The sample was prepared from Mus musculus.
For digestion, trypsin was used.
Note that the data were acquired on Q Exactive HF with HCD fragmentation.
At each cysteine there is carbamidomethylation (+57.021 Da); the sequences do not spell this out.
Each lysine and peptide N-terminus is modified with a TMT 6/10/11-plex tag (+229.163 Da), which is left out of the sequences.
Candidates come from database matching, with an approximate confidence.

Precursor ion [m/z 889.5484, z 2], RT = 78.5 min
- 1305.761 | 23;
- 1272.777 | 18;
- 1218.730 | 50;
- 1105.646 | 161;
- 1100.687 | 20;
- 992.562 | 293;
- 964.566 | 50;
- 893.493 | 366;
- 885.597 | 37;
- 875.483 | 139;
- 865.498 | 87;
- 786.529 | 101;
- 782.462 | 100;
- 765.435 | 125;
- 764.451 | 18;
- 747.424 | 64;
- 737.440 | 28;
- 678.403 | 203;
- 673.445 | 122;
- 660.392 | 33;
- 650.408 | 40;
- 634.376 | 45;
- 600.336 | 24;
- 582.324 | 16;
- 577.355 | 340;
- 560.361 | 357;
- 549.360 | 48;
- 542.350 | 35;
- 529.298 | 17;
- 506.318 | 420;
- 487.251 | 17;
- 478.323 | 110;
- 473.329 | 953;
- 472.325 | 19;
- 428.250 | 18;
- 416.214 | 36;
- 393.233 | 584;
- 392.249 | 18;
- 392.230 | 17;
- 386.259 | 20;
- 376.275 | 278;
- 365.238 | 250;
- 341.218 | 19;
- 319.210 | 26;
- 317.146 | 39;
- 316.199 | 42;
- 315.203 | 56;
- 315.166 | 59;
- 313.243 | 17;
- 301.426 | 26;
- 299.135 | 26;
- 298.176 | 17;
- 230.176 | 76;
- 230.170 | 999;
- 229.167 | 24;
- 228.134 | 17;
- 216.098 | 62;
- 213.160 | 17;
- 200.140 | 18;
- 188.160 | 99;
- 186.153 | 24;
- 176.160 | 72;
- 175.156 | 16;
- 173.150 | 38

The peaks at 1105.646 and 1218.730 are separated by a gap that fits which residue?
The residue mass of leucine or isoleucine (L/I) is 113.084, which matches the gap of 113.084.

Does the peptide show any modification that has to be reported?
No, none to report.

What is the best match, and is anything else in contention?
YLATSQVLLSPK
P(correct): 99%

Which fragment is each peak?
200.140	int. QV-CO
213.160	int. VL
216.098	int. SQ
228.134	int. QV
230.170	cleaved tag
298.176	int. LSP
299.135	int. TSQ-H2O
315.166	int. SQV
317.146	int. TSQ
341.218	int. QVL
365.238	a1
376.275	y1
393.233	b1
416.214	int. TSQV
428.250	int. SQVL
473.329	y2
478.323	a2
506.318	b2
542.350	y3-H2O
549.360	a3
560.361	y3
577.355	b3
650.408	a4
660.392	b4-H2O
673.445	y4
678.403	b4
737.440	a5
747.424	b5-H2O
765.435	b5
786.529	y5
865.498	a6
875.483	b6-H2O
885.597	y6
893.493	b6
964.566	a7
992.562	b7
1100.687	y8
1105.646	b8
1218.730	b9
1272.777	y10
1305.761	b10